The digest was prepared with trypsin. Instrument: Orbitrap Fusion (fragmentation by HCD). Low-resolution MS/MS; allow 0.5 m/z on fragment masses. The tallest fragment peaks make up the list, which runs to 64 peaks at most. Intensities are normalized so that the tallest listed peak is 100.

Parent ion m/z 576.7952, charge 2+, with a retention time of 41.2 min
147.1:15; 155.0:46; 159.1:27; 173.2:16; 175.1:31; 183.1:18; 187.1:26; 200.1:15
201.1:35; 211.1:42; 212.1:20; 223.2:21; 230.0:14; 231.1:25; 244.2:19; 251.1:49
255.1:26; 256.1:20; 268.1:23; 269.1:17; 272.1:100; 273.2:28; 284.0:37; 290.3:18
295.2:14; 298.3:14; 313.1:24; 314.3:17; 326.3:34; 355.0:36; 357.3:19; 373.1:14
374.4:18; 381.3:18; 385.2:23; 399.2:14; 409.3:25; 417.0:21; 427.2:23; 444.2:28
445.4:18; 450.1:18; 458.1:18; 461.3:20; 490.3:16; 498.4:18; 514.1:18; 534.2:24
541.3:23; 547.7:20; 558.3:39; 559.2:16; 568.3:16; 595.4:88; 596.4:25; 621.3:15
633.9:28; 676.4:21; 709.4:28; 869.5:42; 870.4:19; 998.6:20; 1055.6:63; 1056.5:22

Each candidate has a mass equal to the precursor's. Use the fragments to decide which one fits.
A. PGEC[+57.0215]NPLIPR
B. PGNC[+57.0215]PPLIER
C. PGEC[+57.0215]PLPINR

Pick A, PGEC[+57.0215]NPLIPR.

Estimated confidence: 99%
Assignments: 175.1 = y1 | 272.1 = y2 | 385.2 = y3 | 498.4 = y4 | 595.4 = y5 | 298.3 = y5++ | 709.4 = y6 | 869.5 = y7 | 998.6 = y8 | 1055.6 = y9 | 155.0 = b2 | 284.0 = b3 | 444.2 = b4 | 558.3 = b5 | 255.1 = y2-NH3 | 559.2 = b5 isotope | 596.4 = y5 isotope | 870.4 = y7 isotope | 1056.5 = y9 isotope